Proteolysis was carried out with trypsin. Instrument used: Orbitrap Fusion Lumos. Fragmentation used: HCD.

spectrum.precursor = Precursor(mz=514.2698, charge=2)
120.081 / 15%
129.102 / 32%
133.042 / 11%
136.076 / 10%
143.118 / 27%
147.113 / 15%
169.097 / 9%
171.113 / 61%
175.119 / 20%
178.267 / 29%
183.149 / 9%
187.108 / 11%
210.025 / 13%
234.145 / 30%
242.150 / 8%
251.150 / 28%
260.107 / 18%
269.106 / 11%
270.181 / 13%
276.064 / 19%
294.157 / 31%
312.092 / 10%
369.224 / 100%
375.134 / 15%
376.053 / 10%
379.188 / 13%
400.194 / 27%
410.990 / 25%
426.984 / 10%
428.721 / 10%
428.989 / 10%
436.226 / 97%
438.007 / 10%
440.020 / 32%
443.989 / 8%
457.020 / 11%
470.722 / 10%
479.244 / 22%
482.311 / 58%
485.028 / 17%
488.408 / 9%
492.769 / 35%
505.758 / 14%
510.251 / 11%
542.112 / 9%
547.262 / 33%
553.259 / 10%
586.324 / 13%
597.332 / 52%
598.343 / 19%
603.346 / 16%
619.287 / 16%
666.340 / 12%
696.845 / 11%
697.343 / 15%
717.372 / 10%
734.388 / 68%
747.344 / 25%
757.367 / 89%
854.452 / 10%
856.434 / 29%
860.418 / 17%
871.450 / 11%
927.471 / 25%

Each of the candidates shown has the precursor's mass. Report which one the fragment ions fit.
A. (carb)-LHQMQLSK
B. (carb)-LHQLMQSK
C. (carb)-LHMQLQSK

The peptide is (carb)-LHMQLQSK (C).

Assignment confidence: probable, 85%
Matched peaks: 436.226 y7 2+, 734.388 y6, 129.102 a1, 294.157 b2, 234.145 y2, 603.346 y5, 147.113 y1, 505.758 precursor-NH3 2+, 586.324 y5-NH3, 666.340 b5, 510.251 internal HMQL, 871.450 y7, 553.259 b4